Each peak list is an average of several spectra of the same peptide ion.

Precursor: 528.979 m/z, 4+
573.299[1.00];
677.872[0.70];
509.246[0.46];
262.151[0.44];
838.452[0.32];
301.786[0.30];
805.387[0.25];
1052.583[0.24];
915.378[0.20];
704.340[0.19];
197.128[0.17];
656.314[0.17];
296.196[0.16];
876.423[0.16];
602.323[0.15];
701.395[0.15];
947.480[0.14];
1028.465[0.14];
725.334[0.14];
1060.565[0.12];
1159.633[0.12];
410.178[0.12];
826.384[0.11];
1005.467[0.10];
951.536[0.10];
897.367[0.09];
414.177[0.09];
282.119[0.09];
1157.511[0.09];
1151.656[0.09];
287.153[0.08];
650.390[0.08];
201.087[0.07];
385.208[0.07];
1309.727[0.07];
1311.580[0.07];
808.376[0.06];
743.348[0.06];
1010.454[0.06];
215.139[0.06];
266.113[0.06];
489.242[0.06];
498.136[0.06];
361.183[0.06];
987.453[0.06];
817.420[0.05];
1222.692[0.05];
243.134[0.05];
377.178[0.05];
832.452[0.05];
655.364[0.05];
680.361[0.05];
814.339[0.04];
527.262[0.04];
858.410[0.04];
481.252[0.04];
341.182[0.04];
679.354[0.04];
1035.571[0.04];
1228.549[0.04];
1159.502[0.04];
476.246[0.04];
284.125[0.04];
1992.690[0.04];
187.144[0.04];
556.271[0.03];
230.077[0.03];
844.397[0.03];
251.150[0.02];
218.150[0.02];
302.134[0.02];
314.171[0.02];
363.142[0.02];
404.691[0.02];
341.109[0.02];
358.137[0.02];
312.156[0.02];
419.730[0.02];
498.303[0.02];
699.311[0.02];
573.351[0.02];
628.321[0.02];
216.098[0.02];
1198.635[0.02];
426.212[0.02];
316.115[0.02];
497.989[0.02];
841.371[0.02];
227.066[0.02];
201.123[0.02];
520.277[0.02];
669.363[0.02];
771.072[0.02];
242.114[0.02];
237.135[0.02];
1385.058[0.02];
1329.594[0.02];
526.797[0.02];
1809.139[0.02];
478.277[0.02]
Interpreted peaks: y2 (262.151); y3 (377.178); y4 (476.246); y5 (573.299); y5++ (287.153); y6 (704.340); y7 (805.387); y8 (876.423); y9 (1005.467); b3 (414.177); b4 (527.262); b6 (699.311); b7 (814.339); y5-NH3 (556.271); y8-H2O (858.410); y9-H2O (987.453); b4-H2O (509.246); b8-H3PO4 (897.367); b9-H3PO4 (1010.454); b12-H3PO4 (1311.580); int. EAT-H2O (284.125); int. EAT (302.134); int. PVD (312.156); int. LEA (314.171)
Best match: FEHIGDDT[Phospho]LEATMPVDSR
Posterior probability: 0.80
Alternatives: FEHIGDDTLEAT[Phospho]MPVDSR (prob. 0.20)
The site of the modification is ambiguous.
Protein match: 1,4-dihydroxy-2-naphthoyl-CoA hydrolase (menI, P77781)
Species: Escherichia coli

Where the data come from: The sample derives from Escherichia coli. Fragmentation | HCD.